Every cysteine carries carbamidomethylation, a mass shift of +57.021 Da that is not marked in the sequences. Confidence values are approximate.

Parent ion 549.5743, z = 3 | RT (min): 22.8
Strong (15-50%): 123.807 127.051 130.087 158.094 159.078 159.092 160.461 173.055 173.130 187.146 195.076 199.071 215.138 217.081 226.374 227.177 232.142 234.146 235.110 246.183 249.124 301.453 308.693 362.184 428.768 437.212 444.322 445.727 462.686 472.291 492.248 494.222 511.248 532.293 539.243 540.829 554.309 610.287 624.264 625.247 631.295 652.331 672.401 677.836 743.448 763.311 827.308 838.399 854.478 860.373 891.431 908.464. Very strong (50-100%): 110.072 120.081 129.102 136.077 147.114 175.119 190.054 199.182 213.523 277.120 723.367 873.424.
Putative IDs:
#1 AGCHIIAPSDM[Oxidation]MDGR (prob. 55%)
#2 AGCHIIAPSDMM[Oxidation]DGR (prob. 45%)
Measured neutral mass: 1645.701 Da
Fragment assignments (first sequence): b7 723.367 | y1 175.119 | immonium H 110.072 | b6 652.331 | y7 827.308 | b5 539.243 | b7 2+ 362.184 | y8 2+ 462.686 | y7-CH4SO 763.311 | y5 625.247 | y2 232.142 | a5 511.248 | y1-NH3 158.094

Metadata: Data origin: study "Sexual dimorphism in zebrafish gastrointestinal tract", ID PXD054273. Source organism: Danio rerio. Sample conditions: material: gastrointestinal tract. Protein cleavage by trypsin. Note that the data were acquired on Q Exactive HF with HCD fragmentation.